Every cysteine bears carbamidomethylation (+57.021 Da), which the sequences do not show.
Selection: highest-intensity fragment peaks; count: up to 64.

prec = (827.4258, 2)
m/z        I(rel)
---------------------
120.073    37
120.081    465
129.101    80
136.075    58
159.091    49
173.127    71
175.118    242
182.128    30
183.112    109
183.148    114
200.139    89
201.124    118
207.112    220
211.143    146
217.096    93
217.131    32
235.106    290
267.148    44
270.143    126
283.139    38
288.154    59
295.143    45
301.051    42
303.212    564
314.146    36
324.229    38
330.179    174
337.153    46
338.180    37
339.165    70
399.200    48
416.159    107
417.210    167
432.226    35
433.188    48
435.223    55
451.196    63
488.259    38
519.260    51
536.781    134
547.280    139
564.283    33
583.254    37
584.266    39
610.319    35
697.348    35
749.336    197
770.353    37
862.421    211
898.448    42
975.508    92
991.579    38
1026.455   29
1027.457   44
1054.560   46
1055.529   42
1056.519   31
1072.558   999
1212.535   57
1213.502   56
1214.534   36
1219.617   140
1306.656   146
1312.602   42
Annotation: y1 175.118, y2 303.212, y4 547.280, y6 749.336, y7 862.421, y8 975.508, y8++ 488.259, y9 1072.558, y9++ 536.781, y10 1219.617, y10++ 610.319, y11 1306.656, b2 235.106, b4 435.223, y9-H2O 1054.560, y9-NH3 1055.529, b2-H2O 217.096, b3-H2O 330.179, b4-H2O 417.210, b5-H2O 564.283, a2 207.112, SL-CO internal 173.127, SL-H2O internal 183.112, PL-CO internal 183.148, SL internal 201.124, PL internal 211.143, SLS-H2O internal 270.143, SLS internal 288.154, PLL internal 324.229, imm(F) 120.081
Match: FSLSFPLLSDEDKR
Probability: 99%
PTMs: none; Calculated monoisotopic mass: 1652.8410 Da; Bond coverage: 10 of 13; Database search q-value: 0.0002; Protein match: thioredoxin-dependent peroxiredoxin (bcp, A0A0K2GAH9); Position in protein: 86-99; Taxon: Nitrospira moscoviensis

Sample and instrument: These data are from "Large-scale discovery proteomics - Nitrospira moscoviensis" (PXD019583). Sample species: Nitrospira moscoviensis. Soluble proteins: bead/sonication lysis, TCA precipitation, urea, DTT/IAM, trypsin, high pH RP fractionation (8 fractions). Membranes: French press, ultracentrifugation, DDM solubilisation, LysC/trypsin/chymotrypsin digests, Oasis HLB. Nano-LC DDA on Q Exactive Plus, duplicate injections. Sample details: run type: fraction series; strain: M-1; genome: NZ_CP011801.1; material: cells; medium: NOB mineral salts medium with nitrite; setting: membrane bioreactor, steady state; extract: soluble protein fraction, high pH reversed-phase fractionated; fraction: high pH fraction 7. Enzymatic digestion was performed using trypsin.